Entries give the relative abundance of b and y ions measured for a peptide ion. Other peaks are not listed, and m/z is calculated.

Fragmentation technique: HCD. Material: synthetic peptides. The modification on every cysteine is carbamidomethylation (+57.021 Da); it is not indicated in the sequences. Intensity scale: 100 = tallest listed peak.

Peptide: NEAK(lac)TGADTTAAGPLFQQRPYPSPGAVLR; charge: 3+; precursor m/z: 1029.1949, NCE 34
	(175.12,35) y1
	(244.09,85) b2
	(315.13,36) b3
	(515.25,13) b4
	(796.47,12) y8
	(913.51,15) y16^2
	(942.02,39) y17^2
	(977.54,34) y18^2
	(1013.06,22) y19^2
	(1056.58,15) y10
	(1063.58,29) y20^2
	(1114.10,59) y21^2
	(1171.62,31) y22^2
	(1207.13,15) y23^2
	(1235.65,100) y24^2
	(1286.17,93) y25^2
	(1386.23,26) y26^2
	(1421.75,8) y27^2

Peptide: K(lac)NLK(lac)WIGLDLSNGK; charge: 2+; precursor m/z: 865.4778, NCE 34
	(147.11,11) y1
	(204.13,12) y2
	(315.17,93) b2
	(318.18,18) y3
	(405.21,34) y4
	(428.25,100) b3
	(518.29,30) y5
	(628.37,18) b4
	(633.32,28) y6
	(746.40,9) y7
	(803.43,90) y8
	(814.45,12) b5
	(916.51,53) y9
	(927.53,5) b6
	(1102.59,67) y10
	(1302.71,26) y11
	(1415.79,16) y12
	(1529.83,4) y13

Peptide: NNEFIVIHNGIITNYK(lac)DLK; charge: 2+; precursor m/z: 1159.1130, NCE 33
	(147.11,27) y1
	(229.09,70) b2
	(260.20,45) y2
	(358.14,100) b3
	(375.22,26) y3
	(505.20,81) b4
	(575.34,29) y4
	(618.29,32) b5
	(717.36,23) b6
	(738.40,16) y5
	(852.45,11) y6
	(953.49,29) y7
	(967.50,8) b8
	(1066.58,17) y8
	(1138.56,14) b10
	(1350.73,19) y11
	(1487.79,38) y12
	(1600.87,10) y13

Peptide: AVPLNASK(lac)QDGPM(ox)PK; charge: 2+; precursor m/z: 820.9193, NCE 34
	(147.11,27) y1
	(171.11,25) b2
	(244.17,79) y2
	(268.17,17) b3
	(488.25,13) y4
	(545.28,87) y5
	(660.30,47) y6
	(735.87,59) y13^2
	(788.36,37) y7
	(988.48,35) y8
	(1075.51,97) y9
	(1146.55,51) y10
	(1260.59,100) y11
	(1373.67,16) y12
	(1470.73,18) y13

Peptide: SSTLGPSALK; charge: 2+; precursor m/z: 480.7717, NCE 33
	(147.11,70) y1
	(175.07,8) b2
	(260.20,12) y2
	(331.23,6) y3
	(418.27,16) y4
	(437.26,10) y9^2
	(515.32,25) y5
	(572.34,100) y6
	(685.42,37) y7
	(786.47,18) y8